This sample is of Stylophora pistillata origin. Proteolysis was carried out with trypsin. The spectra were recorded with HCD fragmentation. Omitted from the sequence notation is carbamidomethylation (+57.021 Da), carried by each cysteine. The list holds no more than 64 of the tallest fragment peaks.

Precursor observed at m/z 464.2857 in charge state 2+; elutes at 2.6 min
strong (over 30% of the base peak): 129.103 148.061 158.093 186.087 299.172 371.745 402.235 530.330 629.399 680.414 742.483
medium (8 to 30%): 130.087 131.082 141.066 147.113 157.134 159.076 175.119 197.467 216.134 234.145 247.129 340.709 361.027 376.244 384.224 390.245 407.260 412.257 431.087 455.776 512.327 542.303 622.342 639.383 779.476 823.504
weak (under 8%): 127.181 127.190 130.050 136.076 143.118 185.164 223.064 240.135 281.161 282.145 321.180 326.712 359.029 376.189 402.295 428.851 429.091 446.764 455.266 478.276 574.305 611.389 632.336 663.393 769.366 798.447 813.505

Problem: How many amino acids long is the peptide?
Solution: 9 residues.

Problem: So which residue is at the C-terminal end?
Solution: It is lysine (K).

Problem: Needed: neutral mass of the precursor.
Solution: First m/z − 1.00728, then × 2: 926.557 Da.

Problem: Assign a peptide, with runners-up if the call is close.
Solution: NAIVKPASK
Match confidence: very high
Other candidates: none in contention

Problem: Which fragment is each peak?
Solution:
129.10 → y1-H2O
130.09 → y1-NH3
131.08 → int AS-CO
141.07 → int AS-H2O
147.11 → y1
158.09 → a2
159.08 → int AS
186.09 → b2
216.13 → y2-H2O
234.15 → y2
281.16 → b3-H2O
282.15 → b3-NH3
299.17 → b3
371.75 → y7++
384.22 → y4-H2O
402.24 → y4
407.26 → y8++
455.78 → parent-NH3++
530.33 → y5
611.39 → y6-H2O
629.40 → y6
742.48 → y7

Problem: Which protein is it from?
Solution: Splicing regulatory glutamine/lysine-rich protein 1 (SREK1, A0A2B4S4K9), residues 249 to 257.

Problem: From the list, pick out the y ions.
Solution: y1, y2, y4, y5, y6, y7 and y8.

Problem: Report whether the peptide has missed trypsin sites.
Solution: Missed cleavages: none.